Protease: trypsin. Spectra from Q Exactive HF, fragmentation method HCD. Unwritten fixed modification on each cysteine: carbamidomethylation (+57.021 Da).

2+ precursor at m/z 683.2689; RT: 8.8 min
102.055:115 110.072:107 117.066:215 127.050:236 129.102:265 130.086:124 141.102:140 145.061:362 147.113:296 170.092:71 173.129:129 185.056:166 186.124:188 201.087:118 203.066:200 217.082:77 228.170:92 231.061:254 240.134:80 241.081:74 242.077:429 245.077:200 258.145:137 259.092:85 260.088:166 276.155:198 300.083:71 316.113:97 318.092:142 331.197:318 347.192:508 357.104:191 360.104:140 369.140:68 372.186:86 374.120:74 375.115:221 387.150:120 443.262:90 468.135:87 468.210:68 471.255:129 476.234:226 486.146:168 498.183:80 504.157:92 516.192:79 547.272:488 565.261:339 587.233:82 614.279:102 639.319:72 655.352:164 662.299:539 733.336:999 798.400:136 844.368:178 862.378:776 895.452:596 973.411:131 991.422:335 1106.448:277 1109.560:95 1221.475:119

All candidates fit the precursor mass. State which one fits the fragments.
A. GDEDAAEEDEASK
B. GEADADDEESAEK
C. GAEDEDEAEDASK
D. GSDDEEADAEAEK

Select D (GSDDEEADAEAEK). Matched b and y fragment ions: 1 for A, 3 for B, 1 for C and 15 for D.

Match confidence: very strong
Interpreted peaks: Imm-E 102.055, a2 117.066, b2-H2O 127.050, y1-H2O 129.102, y1-NH3 130.086, b2 145.061, y1 147.113, internal SD-H2O 185.056, internal EA 201.087, internal SD 203.066, internal DE-CO 217.082, internal DD 231.061, internal EE-H2O 241.081, b3-H2O 242.077, internal DE 245.077, y2-H2O 258.145, internal EE 259.092, b3 260.088, y2 276.155, internal SDD-H2O 300.083, internal EAD 316.113, internal SDD 318.092, y3 347.192, b4-H2O 357.104, internal DDE 360.104, internal DEE 374.120, b4 375.115, internal EADA 387.150, y4 476.234, b5-H2O 486.146, b5 504.157, y5 547.272, y6 662.299, y7 733.336, y8-H2O 844.368, y8 862.378, y9-H2O 973.411, y9 991.422, y10 1106.448, y11 1221.475